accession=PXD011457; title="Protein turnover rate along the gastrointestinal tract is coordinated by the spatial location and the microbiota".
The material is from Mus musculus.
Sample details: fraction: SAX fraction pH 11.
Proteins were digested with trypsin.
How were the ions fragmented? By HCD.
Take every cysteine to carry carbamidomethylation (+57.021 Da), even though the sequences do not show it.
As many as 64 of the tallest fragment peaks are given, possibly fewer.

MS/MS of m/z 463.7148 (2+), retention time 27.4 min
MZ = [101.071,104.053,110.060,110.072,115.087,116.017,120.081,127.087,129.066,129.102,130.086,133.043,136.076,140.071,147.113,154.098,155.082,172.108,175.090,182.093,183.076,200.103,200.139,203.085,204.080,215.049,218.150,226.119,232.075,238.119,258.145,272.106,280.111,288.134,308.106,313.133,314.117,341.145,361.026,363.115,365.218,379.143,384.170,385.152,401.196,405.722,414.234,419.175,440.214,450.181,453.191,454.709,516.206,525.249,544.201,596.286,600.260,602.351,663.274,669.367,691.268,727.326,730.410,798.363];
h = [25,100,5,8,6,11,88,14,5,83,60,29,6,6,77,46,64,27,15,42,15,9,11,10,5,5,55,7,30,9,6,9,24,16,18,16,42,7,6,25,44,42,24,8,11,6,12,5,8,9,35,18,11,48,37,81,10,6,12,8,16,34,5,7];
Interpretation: QAMACFAK
Match confidence: confident
Modified residues: only the fixed ones; Chemical formula: C39H63N11O11S2; Theoretical neutral mass: 925.4150 Da; Error: +0.1 ppm; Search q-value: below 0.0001; Species: Mus musculus; Precursor neutral mass: 925.415 Da; Order not fixed by the main ion series: none
Assignments: 147.113: y1; 218.150: y2; 365.218: y3; 525.249: y4; 596.286: y5; 727.326: y6; 798.363: y7; 200.103: b2; 129.102: y1-18; 130.086: y1-17; 200.139: y2-18; 182.093: b2-18; 183.076: b2-17; 313.133: b3-18; 314.117: b3-17; 384.170: b4-18; 385.152: b4-17; 544.201: b5-18; 691.268: b6-18; 101.071: a1; 172.108: a2; 454.709: parent-18^2+; 175.090: int(AM-28); 203.085: int(AM); 204.080: int(AC-28); 232.075: int(AC); 280.111: int(CF-28); 308.106: int(CF); 363.115: int(MAC); 379.143: int(ACF); 450.181: int(ACFA); 104.053: imm M; 120.081: imm F; 133.043: imm C(cam)